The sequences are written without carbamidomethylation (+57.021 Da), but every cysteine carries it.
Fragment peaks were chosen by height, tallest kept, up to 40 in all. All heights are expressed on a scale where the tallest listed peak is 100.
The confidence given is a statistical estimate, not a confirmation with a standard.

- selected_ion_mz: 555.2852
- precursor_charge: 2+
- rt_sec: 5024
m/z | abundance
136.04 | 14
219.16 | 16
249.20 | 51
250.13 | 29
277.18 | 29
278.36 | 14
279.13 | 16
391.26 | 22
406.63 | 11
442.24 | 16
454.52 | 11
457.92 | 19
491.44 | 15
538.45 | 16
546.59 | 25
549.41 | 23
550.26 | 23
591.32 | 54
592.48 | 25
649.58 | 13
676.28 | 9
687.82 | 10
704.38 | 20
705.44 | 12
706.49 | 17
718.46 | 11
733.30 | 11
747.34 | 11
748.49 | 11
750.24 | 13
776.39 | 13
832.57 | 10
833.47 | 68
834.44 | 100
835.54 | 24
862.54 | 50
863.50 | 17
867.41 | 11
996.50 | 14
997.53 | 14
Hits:
- LYELWETR, confident
Formula: C52H76N12O15
Monoisotopic mass: 1108.5553 Da
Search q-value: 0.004
Source protein: Delta(14)-sterol reductase LBR (LBR, Q14739)
Location: 250-257
Protein's organism: Homo sapiens
Cleavage: one end was not made by the enzyme
Order not shown by the fragments: W5-E6, T7-R8
Peak identities: 591.32 -> y4+ | 704.38 -> y5+ | 833.47 -> y6+ | 996.50 -> y7+ | 277.18 -> b2+ | 834.44 -> b6+ | 249.20 -> a2+ | 546.59 -> p-H2O++ | 136.04 -> Y immonium | 592.48 -> y4+ isotope | 835.54 -> b6+ isotope

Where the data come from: The sample was taken from Homo sapiens. The enzyme used for digestion was trypsin. Instrument and fragmentation method: Orbitrap Fusion, CID. Expect fragment mass errors of up to 0.5 m/z.